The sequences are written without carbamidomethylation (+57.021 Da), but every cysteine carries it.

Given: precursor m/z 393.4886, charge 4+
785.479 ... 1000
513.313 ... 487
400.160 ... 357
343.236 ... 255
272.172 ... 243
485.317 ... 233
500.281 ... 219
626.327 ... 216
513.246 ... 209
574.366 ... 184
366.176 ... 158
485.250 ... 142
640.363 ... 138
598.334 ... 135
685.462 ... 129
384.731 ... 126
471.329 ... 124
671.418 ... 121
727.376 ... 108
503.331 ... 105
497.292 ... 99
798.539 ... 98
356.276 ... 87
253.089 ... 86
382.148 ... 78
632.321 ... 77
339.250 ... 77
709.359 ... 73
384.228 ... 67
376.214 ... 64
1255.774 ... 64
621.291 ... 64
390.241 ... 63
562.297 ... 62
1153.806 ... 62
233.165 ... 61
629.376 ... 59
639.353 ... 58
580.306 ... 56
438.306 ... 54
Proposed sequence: FLFDHLLTLKPVK
Confidence: highly likely
Close rivals: none
Mods: none
Molecular formula: C78H123N17O17
Monoisotopic mass: 1569.9283 Da
Matched intensity: 11%
Source protein: Eukaryotic translation initiation factor 3 subunit M (Eif3m, Q99JX4)
Protein positions: 218-230
Termini: one end was not made by the enzyme
Order taken from the database: F1-L6, T8-L9, P11-K13
Peak annotations:
233.165  a2+
343.236  y3+
471.329  y4+
685.462  y6+
798.539  y7+

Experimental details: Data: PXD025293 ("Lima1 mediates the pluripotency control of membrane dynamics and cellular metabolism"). Sampled organism(s): Mus musculus. Experimental condition: treatment: proximity-dependent biotinylation of Lima1 interactors; extract: anti-biotin antibody enrichment of biotinylated peptides. The digest was prepared with trypsin. Recorded on timsTOF Pro. Fragment m/z values are singly charged equivalents where a charge could be assigned, and as recorded otherwise.